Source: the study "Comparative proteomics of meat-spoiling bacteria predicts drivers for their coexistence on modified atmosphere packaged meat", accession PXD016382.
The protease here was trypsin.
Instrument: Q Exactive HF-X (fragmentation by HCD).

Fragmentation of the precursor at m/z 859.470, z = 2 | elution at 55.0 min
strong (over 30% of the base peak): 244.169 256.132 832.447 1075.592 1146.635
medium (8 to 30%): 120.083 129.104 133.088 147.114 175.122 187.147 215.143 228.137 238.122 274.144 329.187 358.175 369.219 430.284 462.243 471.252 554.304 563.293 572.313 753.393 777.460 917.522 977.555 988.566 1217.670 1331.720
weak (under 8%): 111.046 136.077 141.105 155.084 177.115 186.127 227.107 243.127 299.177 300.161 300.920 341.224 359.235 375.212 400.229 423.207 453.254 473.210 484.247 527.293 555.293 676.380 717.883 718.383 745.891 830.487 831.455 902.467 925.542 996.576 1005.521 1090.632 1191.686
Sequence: ATTINAASAGALITSMPK
Confidence: almost certain, 99%
PTMs: none
Chemical formula: C73H128N20O25S
Calculated mass: 1716.9080 Da
Backbone bonds with an ion: 13 of 17
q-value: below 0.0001
Neutral mass: 1716.925 Da
Peak identities: 256.13 [b3-18] | 244.17 [y2] | 1075.59 [y11] | 1146.64 [y12] | 129.10 [y1-18] | 917.52 [y9] | 1331.72 [y14] | 563.29 [y5] | 988.57 [y10] | 1217.67 [y13] | 369.22 [b4-18] | 274.14 [b3] | 187.15 [int. TI-28] | 572.31 [b6] | 228.14 [int. IN] | 147.11 [y1] | 462.24 [y4] | 329.19 [int. TIN] | 215.14 [int. TI] | 554.30 [b6-18] | 676.38 [y6] | 375.21 [y3] | 484.25 [b5-17] | 299.18 [int. INA] | 555.29 [b6-17] | 155.08 [b2-18]